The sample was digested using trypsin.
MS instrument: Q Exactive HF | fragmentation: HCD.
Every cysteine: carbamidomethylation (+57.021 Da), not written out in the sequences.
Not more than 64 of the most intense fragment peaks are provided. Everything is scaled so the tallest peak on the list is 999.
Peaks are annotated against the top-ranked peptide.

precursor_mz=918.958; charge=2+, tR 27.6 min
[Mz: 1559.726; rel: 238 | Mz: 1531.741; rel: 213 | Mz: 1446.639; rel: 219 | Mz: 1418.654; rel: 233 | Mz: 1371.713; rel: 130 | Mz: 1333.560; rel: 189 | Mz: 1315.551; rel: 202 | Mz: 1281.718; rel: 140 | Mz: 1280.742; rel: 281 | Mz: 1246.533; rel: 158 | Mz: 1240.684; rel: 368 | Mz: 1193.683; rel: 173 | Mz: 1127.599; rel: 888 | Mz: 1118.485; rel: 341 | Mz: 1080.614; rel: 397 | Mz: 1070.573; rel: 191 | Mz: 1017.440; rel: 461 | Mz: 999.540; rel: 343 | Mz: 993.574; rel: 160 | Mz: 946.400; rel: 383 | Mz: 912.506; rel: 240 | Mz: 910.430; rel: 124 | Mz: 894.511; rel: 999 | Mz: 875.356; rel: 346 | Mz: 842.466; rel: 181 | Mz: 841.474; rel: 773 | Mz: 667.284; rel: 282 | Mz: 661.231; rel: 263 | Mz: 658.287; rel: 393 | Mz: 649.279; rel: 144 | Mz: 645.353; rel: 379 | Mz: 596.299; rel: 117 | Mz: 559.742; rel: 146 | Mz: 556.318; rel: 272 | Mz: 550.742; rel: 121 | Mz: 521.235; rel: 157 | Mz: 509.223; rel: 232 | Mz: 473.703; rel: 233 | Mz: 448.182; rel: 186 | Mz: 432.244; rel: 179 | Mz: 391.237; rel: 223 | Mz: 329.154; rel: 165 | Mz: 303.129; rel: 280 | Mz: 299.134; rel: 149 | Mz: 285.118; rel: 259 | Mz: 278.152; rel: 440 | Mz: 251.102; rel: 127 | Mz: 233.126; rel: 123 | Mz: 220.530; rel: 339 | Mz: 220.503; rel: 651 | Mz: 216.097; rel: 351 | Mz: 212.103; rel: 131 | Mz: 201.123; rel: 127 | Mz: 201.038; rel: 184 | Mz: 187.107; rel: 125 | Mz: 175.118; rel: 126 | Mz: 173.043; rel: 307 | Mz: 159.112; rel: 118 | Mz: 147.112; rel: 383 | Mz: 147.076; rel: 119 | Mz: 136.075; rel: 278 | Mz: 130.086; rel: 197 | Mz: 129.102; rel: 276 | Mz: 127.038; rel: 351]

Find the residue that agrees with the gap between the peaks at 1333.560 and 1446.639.
The peaks are 113.079 apart, matching leucine or isoleucine (L/I) with residue mass 113.084.

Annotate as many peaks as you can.
y1 (147.112), y2 (278.152), y3 (391.237), b3 (329.154), b6 (661.231), b8 (875.356), b9 (946.400), b9^2+ (473.703), b10 (1017.440), b10^2+ (509.223), b11 (1118.485), b11^2+ (559.742), b12 (1246.533), b13 (1333.560), b13^2+ (667.284), b14 (1446.639), b15 (1559.726), y1-18 (129.102), y1-17 (130.086), b11-18^2+ (550.742), b13-18 (1315.551), b13-18^2+ (658.287), a14 (1418.654), a15 (1531.741), p-17^2+ (910.430)

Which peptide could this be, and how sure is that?
RGDCGDTLAATQSLLMK (confidence 0.90)

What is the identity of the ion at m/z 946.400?
Peak at m/z 946.400, assigned b9: the first 9 residues (RGDCGDTLA), charge 1+.

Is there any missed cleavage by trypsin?
missed=1; after R1.

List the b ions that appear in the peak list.
b3, b6, b8, b9, b10, b11, b12, b13, b14 and b15.

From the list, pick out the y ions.
y1, y2 and y3.